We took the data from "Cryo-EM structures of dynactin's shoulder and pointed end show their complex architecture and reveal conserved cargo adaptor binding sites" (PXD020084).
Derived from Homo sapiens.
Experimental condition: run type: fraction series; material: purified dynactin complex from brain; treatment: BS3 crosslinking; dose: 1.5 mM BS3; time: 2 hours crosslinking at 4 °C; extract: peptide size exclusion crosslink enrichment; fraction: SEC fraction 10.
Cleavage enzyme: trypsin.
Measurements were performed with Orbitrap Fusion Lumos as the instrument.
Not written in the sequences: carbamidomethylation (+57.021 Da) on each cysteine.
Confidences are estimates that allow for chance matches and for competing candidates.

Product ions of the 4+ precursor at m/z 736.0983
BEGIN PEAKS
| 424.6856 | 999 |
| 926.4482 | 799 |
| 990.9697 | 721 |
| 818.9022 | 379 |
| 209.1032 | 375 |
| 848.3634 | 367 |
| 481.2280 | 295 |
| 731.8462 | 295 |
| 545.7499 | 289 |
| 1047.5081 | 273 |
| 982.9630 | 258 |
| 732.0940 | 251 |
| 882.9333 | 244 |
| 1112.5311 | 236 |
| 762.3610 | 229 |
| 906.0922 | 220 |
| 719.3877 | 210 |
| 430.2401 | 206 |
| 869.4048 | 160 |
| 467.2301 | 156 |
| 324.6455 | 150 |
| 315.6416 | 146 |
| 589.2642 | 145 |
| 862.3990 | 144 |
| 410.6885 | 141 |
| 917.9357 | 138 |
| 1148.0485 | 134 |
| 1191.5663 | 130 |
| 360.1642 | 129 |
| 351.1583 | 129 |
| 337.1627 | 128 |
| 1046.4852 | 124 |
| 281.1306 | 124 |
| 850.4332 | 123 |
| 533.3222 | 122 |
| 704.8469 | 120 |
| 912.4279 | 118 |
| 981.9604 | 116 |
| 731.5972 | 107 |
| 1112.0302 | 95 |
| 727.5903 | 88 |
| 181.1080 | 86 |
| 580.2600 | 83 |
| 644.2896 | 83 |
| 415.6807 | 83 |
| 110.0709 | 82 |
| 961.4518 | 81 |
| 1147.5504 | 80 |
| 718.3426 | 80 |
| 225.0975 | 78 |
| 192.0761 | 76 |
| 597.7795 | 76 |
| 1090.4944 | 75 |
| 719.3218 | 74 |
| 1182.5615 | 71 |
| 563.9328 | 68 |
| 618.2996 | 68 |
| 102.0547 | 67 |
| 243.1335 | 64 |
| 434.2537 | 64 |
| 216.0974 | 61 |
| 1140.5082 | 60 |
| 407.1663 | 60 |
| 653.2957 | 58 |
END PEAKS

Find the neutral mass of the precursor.
In daltons, 2940.364, from (m/z − 1.00728) × 4.

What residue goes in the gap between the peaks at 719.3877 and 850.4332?
A residue mass of 131.0405, that of methionine (M), matches the observed gap of 131.0455.

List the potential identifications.
  AHQSHSAEIESQIDRICEMGEVMRK (0.99)

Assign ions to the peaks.
102.0547,immonium E
110.0709,immonium H
181.1080,a2+
209.1032,b2+
216.0974,int. QS
225.0975,int. SH
243.1335,int. EI
281.1306,b5++
315.6416,b6-H2O++
324.6455,b6++
337.1627,b3+
351.1583,b7-H2O++
360.1642,b7++
407.1663,b4-NH3+
415.6807,b8-H2O++
424.6856,b8++
434.2537,y3+
481.2280,b9++
533.3222,y4+
545.7499,b10++
563.9328,b15+++
580.2600,b11-H2O++
589.2642,b11++
644.2896,b12-H2O++
653.2957,b12++
704.8469,y11++
718.3426,y24++++
719.3218,b7+
719.3877,y6+
731.5972,parent-H2O++++
731.8462,parent-NH3++++
732.0940,parent-NH3++++ isotope
762.3610,y12++
818.9022,y13++
848.3634,b8+
850.4332,y7+
882.9333,y14++
917.9357,y15-NH3++
926.4482,y15++
961.4518,b9+
981.9604,b17++
990.9697,y16++
1046.4852,b18++
1047.5081,y17++
1090.4944,b10+
1112.0302,y18++
1112.5311,y18++ isotope
1140.5082,b20++
1147.5504,y19++
1148.0485,y19++ isotope
1182.5615,y20-NH3++